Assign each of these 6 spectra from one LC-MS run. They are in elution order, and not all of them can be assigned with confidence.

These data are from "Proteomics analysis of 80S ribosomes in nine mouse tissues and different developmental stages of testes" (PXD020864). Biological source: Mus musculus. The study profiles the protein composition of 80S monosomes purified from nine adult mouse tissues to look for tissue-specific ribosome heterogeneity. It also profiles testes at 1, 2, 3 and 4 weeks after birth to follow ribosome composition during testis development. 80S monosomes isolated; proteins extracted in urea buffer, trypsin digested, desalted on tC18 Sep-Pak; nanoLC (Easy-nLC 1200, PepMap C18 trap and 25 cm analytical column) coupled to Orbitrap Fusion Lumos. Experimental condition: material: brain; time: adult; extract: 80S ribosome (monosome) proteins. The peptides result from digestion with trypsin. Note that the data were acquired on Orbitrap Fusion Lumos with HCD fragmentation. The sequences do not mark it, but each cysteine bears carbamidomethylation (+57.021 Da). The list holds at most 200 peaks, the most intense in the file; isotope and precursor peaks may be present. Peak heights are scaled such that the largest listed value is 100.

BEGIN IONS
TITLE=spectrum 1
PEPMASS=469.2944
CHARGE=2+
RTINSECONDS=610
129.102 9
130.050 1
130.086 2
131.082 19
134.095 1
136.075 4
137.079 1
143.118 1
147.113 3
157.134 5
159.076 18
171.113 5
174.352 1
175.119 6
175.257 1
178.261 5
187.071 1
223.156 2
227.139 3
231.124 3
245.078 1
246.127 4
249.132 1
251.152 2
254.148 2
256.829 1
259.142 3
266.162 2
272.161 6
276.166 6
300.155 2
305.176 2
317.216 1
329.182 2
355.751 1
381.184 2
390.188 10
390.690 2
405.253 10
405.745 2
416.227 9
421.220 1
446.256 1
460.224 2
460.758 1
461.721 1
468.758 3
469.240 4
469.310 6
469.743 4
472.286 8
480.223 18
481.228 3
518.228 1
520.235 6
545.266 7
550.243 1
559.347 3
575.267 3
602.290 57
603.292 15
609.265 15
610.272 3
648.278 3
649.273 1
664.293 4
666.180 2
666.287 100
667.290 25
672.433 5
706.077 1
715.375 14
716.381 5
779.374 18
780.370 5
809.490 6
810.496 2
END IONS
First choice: KHIIEGLK (prob. 0.90)
Mods: none; Molecular formula: C43H76N12O11; Precursor mass error: -1.5 ppm
Peak assignments:
405.25 y7++
129.10 y1-H2O
809.49 y7
672.43 y6
147.11 y1
559.35 y5
810.50 y7 iso1
130.09 y1-NH3
266.16 b2
249.13 b2-NH3
317.22 y3
446.26 y4
Likely co-fragmented peptide: SAIGEGM[Oxidation]TR (2+), giving b2 159.08, y1 175.12, b3 272.16, y2 276.17, b4 329.18, y4 480.22, y5 609.27, y6 666.29, y7 779.37

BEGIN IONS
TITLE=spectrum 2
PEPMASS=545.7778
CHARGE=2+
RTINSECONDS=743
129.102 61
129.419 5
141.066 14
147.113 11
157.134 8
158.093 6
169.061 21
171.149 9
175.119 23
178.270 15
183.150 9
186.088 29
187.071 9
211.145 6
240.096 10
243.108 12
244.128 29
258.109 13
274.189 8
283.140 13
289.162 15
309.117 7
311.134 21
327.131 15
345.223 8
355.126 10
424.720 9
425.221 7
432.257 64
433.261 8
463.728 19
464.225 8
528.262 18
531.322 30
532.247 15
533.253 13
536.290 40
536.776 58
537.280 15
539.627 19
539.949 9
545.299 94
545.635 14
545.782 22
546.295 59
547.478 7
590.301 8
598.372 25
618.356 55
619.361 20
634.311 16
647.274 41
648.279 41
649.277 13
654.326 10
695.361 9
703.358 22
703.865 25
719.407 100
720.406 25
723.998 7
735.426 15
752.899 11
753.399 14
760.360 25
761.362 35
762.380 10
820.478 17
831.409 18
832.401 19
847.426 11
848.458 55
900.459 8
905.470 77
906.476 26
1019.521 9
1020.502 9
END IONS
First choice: ANGETSVGTVR (prob. 0.99)
Mods: none; Molecular formula: C43H75N15O18; Precursor mass error: -0.4 ppm; Protein match: Sodium/calcium exchanger 2 (Slc8a2, Q8K596)
Peak assignments:
719.41 y7
905.47 y9
432.26 y4
536.78 p-H2O++
848.46 y8
618.36 y6
531.32 y5
186.09 b2
244.13 internal-SVG
906.48 y9 iso1
720.41 y7 iso1
175.12 y1
545.78 p++
169.06 b2-NH3
619.36 y6 iso1
831.41 y8-NH3
537.28 p-H2O++ iso1
243.11 b3
355.13 b4-NH3
424.72 y8++
1019.52 y10
274.19 y2
433.26 y4 iso1
425.22 y8++ iso1
158.09 a2
Likely co-fragmented peptide: EGAALDQDNR (2+), giving b2 187.07, b3 258.11, y2 289.16, y4 532.25, y5 647.27, y6 760.36

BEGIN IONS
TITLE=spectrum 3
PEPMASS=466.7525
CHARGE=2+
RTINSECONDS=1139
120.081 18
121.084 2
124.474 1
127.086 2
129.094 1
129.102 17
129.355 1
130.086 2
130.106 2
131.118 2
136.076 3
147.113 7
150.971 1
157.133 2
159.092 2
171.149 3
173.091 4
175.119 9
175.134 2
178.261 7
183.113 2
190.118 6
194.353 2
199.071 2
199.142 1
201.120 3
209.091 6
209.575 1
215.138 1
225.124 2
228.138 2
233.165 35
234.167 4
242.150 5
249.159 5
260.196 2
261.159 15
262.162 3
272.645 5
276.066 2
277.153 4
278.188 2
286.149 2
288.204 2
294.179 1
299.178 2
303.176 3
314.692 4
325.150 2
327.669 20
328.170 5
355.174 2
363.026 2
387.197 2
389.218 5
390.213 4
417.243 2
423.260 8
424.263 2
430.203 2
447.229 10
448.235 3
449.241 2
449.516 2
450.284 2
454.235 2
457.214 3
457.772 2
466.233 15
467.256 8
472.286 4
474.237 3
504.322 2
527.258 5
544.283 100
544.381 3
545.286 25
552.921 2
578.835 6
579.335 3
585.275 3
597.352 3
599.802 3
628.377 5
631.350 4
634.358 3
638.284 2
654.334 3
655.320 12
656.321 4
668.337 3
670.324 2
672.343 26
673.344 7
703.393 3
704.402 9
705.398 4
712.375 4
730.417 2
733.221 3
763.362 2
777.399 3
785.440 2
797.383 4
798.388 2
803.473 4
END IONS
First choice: FLQPGSQR (prob. 0.99)
Mods: none; Molecular formula: C41H65N13O12; Precursor mass error: +3.1 ppm
Peak assignments:
544.28 y5
233.17 a2
672.34 y6
545.29 y5 iso1
327.67 y6-H2O++
120.08 immonium F
261.16 b2
655.32 y6-NH3
447.23 y4
175.12 y1
673.34 y6 iso1
328.17 y6-H2O++ iso1
389.22 b3
242.15 internal-LQ
272.65 y5++
527.26 y5-NH3
234.17 a2 iso1
656.32 y6-NH3 iso1
390.21 y3
262.16 b2 iso1
303.18 y2
654.33 y6-H2O
448.24 y4 iso1
430.20 y4-NH3
785.44 y7
286.15 y2-NH3
121.08 immonium F iso1

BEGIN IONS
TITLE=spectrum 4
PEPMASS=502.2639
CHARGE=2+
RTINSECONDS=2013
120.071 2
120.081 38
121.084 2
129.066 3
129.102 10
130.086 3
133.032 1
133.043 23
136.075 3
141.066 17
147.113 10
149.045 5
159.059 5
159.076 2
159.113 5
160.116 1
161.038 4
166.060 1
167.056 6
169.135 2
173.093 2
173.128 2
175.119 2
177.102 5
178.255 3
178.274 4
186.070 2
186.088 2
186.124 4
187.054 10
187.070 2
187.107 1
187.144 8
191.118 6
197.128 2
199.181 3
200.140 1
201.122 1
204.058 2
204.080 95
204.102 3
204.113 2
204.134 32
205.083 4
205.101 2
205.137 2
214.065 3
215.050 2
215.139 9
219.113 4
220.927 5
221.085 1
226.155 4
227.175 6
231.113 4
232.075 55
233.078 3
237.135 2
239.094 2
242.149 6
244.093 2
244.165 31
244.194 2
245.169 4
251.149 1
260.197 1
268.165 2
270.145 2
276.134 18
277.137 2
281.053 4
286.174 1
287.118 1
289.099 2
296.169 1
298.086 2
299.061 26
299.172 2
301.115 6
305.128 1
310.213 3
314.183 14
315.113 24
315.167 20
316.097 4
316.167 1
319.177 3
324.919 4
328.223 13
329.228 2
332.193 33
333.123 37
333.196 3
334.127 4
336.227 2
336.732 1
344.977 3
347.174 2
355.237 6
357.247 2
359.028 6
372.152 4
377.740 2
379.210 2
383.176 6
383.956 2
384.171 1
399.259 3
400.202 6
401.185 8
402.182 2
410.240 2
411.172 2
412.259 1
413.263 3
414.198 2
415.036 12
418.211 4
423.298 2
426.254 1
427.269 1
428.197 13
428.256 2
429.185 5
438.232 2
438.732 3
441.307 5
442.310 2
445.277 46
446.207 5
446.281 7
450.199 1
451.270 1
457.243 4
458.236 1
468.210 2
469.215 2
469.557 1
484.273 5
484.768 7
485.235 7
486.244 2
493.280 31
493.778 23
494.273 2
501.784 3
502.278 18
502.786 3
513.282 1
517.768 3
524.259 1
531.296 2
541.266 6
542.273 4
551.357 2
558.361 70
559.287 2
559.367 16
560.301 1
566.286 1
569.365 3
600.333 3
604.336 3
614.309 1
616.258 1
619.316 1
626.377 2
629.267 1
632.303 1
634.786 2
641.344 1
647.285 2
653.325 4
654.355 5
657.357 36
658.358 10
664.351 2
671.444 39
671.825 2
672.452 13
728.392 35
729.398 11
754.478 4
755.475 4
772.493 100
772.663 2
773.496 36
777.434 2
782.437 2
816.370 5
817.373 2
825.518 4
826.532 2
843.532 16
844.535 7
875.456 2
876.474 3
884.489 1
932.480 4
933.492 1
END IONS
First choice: AGFAGDQIPK (prob. 0.99)
Mods: none; Molecular formula: C45H70N12O14; Precursor mass error: -0.2 ppm
Peak assignments:
120.08 immonium F
657.36 y6
728.39 y7
244.17 y2
276.13 b3
729.40 y7 iso1
658.36 y6 iso1
147.11 y1
129.10 y1-H2O
932.48 y9
245.17 y2 iso1
226.16 y2-H2O
130.09 y1-NH3
129.07 b2
600.33 y5
319.18 a4
875.46 y8
277.14 b3 iso1
347.17 b4
647.29 b7
121.08 immonium F iso1
438.23 y8++
357.25 y3
933.49 y9 iso1
629.27 b7-H2O
458.24 y9-NH3++
Likely co-fragmented peptide: CATILLQGK (2+), giving y2 204.13, b2 232.08, y3 332.19, b3 333.12, y4 445.28, b4 446.21, y5 558.36, b5 559.29, y6 671.44, y7 772.49, y8 843.53

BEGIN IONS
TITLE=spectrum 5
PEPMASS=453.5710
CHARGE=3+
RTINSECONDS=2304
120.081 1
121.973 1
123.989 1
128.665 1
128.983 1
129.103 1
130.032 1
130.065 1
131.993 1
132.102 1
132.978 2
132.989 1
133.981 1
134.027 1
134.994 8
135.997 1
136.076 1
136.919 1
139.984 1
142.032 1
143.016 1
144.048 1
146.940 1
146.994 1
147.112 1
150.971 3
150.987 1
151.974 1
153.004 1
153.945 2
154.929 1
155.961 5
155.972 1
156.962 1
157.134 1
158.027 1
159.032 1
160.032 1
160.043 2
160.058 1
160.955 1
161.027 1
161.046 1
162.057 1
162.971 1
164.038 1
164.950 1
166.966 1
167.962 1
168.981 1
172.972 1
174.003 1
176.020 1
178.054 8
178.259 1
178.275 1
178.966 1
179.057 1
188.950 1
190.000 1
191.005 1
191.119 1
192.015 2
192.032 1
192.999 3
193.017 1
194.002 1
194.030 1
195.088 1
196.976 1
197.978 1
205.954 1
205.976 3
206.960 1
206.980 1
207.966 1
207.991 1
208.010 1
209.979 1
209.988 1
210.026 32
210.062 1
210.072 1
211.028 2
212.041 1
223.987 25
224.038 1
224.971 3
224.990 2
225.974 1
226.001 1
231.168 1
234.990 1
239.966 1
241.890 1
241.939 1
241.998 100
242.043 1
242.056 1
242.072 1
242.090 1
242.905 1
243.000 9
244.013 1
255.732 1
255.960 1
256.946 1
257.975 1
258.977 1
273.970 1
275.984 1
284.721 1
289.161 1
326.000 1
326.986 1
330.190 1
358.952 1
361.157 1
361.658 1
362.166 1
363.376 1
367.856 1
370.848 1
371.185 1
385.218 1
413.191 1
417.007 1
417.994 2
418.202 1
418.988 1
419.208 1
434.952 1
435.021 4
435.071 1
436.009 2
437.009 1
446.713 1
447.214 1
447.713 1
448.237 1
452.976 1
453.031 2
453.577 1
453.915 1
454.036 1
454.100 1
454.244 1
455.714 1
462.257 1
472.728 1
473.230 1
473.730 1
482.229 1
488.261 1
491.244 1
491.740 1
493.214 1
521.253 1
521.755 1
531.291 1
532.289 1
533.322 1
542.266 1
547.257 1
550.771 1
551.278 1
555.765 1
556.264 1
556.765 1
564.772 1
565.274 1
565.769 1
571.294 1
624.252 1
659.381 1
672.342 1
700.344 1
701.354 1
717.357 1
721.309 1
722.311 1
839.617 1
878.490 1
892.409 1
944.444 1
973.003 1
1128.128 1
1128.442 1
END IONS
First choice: FAGHNFRNPSVL (prob. 0.60) or something else (prob. 0.40)
Peak assignments:
555.77 b10-H2O++
564.77 b10++
472.73 b8++
132.10 y1
556.26 b10-H2O++ iso1
120.08 immonium F
565.27 b10++ iso1
473.23 b8++ iso1
191.12 a2
556.77 b10-H2O++ iso2
521.25 b9++
944.44 b8
521.76 b9++ iso1
413.19 b4
473.73 b8++ iso2
231.17 y2
Likely co-fragmented peptide: RIDWEKLENR (3+), giving y2 289.16, b3 385.22, y3 418.20, y4 531.29, y5 659.38, b5 700.34

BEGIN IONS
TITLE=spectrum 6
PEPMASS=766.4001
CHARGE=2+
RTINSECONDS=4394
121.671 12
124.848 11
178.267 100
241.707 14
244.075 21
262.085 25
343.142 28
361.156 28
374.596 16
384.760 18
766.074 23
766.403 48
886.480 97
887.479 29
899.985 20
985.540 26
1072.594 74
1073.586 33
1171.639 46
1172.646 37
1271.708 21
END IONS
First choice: CTVVSVPDSLLWR (prob. 0.90)
Mods: only the fixed ones; Molecular formula: C68H110N18O20S; Precursor mass error: -0.5 ppm; Protein match: BTB/POZ domain-containing protein KCTD12 (Kctd12, Q6WVG3)
Peak assignments:
886.48 y7
1072.59 y9
766.40 p++
1171.64 y10
1172.65 y10 iso1
887.48 y7 iso1
361.16 b3
343.14 b3-H2O
985.54 y8
262.09 b2
244.08 b2-H2O